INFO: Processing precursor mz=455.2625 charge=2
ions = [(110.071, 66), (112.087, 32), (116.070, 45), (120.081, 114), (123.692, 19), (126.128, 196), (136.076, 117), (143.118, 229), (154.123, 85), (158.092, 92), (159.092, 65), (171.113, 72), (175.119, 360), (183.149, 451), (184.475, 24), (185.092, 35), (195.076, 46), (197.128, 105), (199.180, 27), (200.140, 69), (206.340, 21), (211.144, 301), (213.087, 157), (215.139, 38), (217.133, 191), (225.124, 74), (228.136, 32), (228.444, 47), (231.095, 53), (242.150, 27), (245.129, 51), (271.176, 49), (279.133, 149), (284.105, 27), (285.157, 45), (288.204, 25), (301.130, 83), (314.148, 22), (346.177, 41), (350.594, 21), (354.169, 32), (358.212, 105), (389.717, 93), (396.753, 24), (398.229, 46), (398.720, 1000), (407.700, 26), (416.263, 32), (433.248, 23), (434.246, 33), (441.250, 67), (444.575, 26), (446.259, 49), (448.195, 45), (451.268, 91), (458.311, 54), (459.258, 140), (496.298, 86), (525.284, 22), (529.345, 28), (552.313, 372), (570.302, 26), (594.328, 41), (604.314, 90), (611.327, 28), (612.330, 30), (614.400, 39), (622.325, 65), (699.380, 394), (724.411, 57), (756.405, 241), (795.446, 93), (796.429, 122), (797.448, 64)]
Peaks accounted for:
| m/z | ion |
|---|---|
| 183.149 | a2 |
| 699.380 | y5 |
| 552.313 | y4 |
| 175.119 | y1 |
| 211.144 | b2 |
| 459.258 | b4 |
| 136.076 | Imm-Y |
| 120.081 | Imm-F |
| 358.212 | b3 |
| 795.446 | y6-17 |
| 158.092 | y1-17 |
| 451.268 | y3 |
| 604.314 | b5-18 |
| 441.250 | b4-18 |
| 622.325 | b5 |
| 271.176 | y2-17 |
| 446.259 | p-18(2+) |
| 398.229 | y6-17(2+) |
| 594.328 | a5 |
| 434.246 | y3-17 |
| 112.087 | Imm-R-17 |
| 288.204 | y2 |
Sequence: PIFTYLR
Certainty: secure
Mods: none | Elemental formula: C45H68N10O10 | Calculated mass: 908.5120 Da | Error: -1.7 ppm | Cleavages seen: 5 of 6 | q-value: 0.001 | Protein match: Protein VAC14 homolog (Vac14, Q80W92) | Residues: 676-682 | Organism: Rattus norvegicus | Precursor neutral mass: 908.510 Da | Specificity: one end was not made by the enzyme

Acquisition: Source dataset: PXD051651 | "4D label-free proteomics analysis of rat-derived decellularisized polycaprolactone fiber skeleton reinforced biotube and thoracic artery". The sample was taken from Rattus norvegicus. Conditions of this sample: material: decellularized polycaprolactone fiber reinforced biotube. Proteins were cut into peptides with trypsin. Peptides were fragmented with HCD and the spectra were recorded on Orbitrap Fusion.